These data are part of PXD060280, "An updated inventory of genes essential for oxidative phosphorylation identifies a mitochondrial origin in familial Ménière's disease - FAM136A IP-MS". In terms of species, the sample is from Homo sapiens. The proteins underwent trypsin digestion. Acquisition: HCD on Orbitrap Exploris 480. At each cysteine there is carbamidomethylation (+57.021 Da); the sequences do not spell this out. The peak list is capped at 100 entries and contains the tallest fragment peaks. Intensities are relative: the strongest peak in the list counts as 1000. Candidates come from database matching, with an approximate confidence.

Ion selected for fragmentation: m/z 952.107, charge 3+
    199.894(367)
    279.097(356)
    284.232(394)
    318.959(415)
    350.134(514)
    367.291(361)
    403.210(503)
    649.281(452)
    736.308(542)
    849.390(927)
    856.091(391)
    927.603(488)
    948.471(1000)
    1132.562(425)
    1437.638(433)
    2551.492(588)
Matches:
* YDAELSQMQTHISDTSVVLSMDNNR	90%
PTMs: none; Theoretical neutral mass: 2853.2909 Da; Cleavages seen: 8 of 24; Order taken from the database: Y1-D2, E4-I12, S13-V17, M21-D22, N23-R25
Fragment ions:
279.097: b2
350.134: b3
403.210: y3
649.281: y5
736.308: y6
849.390: y7
948.471: y8
1437.638: y13